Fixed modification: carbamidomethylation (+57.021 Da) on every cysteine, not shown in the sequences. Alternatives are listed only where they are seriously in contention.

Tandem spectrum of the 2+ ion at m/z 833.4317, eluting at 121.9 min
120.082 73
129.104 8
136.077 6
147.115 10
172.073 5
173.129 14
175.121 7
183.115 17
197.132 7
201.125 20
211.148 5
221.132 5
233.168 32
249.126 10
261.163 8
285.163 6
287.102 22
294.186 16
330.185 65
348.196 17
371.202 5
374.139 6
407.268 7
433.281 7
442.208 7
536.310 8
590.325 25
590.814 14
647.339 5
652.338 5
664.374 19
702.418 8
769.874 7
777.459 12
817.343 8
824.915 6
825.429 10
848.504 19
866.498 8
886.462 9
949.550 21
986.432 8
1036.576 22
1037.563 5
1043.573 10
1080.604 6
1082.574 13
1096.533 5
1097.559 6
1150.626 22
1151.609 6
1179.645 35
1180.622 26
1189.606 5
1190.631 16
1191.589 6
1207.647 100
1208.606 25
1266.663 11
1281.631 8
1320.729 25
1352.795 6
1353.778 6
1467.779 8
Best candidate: GNDLSPPVSFNLMFK
Probability correct: 99%
Alternatives: n/a
Modified residues: none | Chemical formula: C76H116N18O22S | Monoisotopic mass: 1664.8232 Da | Mass error: +15.4 ppm | Bonds covered: 8 of 14 | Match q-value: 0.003 | Source protein: Glycine--tRNA ligase (GARS1, P41250) | Position in protein: 269-283 | Protein's organism: Homo sapiens | Neutral mass: 1664.849 Da | Termini: one end was not made by the enzyme | Order not shown by the fragments: G1-N2, P7-V8, S9-M13
Peak annotations: y1 (147.115) | y2 (294.186) | y7 (886.462) | y9 (1082.574) | y10 (1179.645) | y10(2+) (590.325) | y11 (1266.663) | b2 (172.073) | b3 (287.102) | y1-H2O (129.104) | prec-NH3(2+) (824.915) | immonium F (120.082)

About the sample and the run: Species of origin: Homo sapiens. Sample details: strain: HK-2; material: cells; treatment: sodium oxalate. The digestion used trypsin. Measured on Q Exactive (HCD).